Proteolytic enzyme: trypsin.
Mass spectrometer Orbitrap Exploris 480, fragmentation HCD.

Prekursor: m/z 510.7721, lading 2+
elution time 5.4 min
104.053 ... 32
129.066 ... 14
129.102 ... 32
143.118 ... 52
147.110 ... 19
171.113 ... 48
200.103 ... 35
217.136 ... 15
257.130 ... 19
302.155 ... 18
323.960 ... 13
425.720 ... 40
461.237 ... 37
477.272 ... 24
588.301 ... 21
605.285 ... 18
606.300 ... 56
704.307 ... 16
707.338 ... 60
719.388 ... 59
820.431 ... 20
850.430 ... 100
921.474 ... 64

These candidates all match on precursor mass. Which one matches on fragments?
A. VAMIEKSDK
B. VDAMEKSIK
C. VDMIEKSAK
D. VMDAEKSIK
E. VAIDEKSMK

A, sequence VAMIEKSDK. Per candidate, the matched b and y ions number 10 for A, 3 for B, 3 for C, 3 for D and 6 for E.

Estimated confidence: very high
Fragment matches:
m/z 147.11: y1+
m/z 477.27: y4+
m/z 606.30: y5+
m/z 719.39: y6+
m/z 850.43: y7+
m/z 425.72: y7++
m/z 921.47: y8+
m/z 461.24: y8++
m/z 171.11: b2+
m/z 302.16: b3+
m/z 129.10: y1-H2O+
m/z 588.30: y5-H2O+
m/z 143.12: a2+
m/z 104.05: imm M